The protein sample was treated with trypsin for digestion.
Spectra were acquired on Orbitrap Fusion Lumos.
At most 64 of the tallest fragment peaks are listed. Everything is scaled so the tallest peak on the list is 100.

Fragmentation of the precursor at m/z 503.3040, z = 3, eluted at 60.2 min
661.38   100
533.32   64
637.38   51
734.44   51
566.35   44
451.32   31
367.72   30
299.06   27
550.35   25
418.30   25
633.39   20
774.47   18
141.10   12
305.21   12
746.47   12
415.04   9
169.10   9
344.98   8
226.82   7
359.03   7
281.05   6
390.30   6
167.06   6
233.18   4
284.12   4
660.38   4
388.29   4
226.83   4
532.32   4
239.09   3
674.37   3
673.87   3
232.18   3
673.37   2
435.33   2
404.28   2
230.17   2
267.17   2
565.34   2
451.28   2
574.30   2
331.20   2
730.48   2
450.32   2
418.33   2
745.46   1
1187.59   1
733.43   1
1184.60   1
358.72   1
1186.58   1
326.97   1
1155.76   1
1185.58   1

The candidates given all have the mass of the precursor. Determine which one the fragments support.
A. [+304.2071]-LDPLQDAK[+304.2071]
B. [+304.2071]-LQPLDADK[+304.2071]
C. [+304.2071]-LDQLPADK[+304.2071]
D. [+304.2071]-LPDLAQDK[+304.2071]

C
The counts of b and y ions that match are 4 for A, 4 for B, 9 for C and 3 for D.

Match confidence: very high
Fragment ions:
ion	m/z
internal PA-CO	141.10
internal PA	169.10
internal PAD	284.12
intact tag	305.21
y4-H2O 2+	358.72
y4 2+	367.72
a1	390.30
b1	418.30
y1	451.32
b2	533.32
y2	566.35
a3	633.39
y3	637.38
b3	661.38
y4	734.44
a4	746.47
b4	774.47